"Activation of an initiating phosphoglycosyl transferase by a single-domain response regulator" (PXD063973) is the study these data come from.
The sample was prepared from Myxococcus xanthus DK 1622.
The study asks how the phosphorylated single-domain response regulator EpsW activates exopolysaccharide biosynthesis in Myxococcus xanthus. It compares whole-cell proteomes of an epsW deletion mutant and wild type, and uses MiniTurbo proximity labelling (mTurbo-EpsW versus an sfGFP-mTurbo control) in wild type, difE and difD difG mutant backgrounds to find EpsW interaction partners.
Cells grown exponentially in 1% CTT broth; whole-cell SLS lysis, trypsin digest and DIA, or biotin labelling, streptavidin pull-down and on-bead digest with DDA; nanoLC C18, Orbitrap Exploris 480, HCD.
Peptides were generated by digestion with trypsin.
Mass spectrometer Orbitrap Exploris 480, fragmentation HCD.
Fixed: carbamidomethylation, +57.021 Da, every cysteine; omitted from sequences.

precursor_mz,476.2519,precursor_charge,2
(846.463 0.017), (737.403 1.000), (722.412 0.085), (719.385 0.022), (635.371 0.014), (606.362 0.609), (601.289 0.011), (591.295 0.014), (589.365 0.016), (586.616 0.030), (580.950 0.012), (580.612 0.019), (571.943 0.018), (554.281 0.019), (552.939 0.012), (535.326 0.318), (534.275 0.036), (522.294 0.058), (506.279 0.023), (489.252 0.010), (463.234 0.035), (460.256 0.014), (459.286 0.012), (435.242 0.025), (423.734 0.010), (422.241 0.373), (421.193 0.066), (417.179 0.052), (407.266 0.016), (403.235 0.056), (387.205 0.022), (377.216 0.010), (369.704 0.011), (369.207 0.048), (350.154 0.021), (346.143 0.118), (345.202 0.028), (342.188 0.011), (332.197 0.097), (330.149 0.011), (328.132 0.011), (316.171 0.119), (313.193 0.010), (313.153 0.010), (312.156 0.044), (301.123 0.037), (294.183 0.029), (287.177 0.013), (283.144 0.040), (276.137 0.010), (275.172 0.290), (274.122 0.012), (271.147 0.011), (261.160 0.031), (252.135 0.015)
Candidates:
  DVMAIFAGK (99%)
Modifications: none; Chemical formula: C43H70N10O12S; Theoretical neutral mass: 950.4895 Da; Backbone bonds with an ion: 5 of 8; Protein: fructose-bisphosphate aldolase (MXAN_3743, Q1D5Z8); Species: Myxococcus xanthus; Precursor neutral mass: 950.489 Da; Order taken from the database: D1-V2, A7-K9
Peak assignments:
internal IF 261.160
y3 275.172
internal MAI 316.171
b3-18 328.132
internal AIF 332.197
b3 346.143
y7^2 369.207
internal AIFA 403.235
b4 417.179
y4 422.241
y5 535.326
y6 606.362
y7 737.403